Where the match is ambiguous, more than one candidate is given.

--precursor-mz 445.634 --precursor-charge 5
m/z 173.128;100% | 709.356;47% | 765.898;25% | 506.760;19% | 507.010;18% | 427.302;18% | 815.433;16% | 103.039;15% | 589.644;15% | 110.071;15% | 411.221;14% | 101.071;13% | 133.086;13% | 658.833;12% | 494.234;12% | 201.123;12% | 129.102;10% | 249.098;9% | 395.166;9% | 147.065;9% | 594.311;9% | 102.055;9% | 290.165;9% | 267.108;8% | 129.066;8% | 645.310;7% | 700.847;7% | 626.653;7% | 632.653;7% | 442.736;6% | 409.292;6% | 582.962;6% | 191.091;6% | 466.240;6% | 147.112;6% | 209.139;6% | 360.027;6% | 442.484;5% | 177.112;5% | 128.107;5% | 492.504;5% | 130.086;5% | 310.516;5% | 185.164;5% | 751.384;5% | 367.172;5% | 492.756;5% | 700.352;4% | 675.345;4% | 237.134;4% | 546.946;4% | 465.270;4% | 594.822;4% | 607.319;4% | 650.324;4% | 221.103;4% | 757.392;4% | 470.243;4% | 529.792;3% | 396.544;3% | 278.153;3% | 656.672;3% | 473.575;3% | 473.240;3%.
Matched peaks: GA-CO internal at 101.07 | imm. E at 102.06 | imm. H at 110.07 | GA internal at 129.07 | y(1)-H2O at 129.10 | y(1)-NH3 at 130.09 | y(1) at 147.11 | a(2) at 173.13 | b(2) at 201.12 | HV-CO internal at 209.14 | HV internal at 237.13 | EH-H2O internal at 249.10 | EH internal at 267.11 | y(2) at 278.15 | y(7)^3 at 310.52 | GAEH internal at 395.17 | y(9)^3 at 396.54 | y(7)^2 at 465.27 | y(11)^3 at 473.24 | y(11)^3 isotope at 473.58 | y(8)^2 at 529.79 | y(14)^3 at 589.64 | y(9)^2 at 594.31 | y(15)^3 at 632.65 | y(10)-NH3^2 at 650.32 | y(10)^2 at 658.83 | y(17)^3 at 675.35 | y(11)-H2O^2 at 700.35 | y(11)-NH3^2 at 700.85 | y(11)^2 at 709.36 | y(12)-NH3^2 at 757.39 | y(12)^2 at 765.90 | y(13)^2 at 815.43
Proposed sequence: SLGAEHVITEEELRRPEMK
Conf.: 0.99
Share of listed intensity explained: 62% | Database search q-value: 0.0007 | Protein's organism: Homo sapiens | Residues the ladder does not order: S1-L2, G3-A4, L13-E17

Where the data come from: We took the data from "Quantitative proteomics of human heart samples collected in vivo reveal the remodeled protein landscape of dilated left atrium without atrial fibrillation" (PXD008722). Organism(s): Homo sapiens. The sample: material: right atrium biopsy; clinical group: mitral valve regurgitation; fraction: 3. Proteins were cut into peptides with trypsin. The mass spectrometer used was Q Exactive, with HCD as the fragmentation method.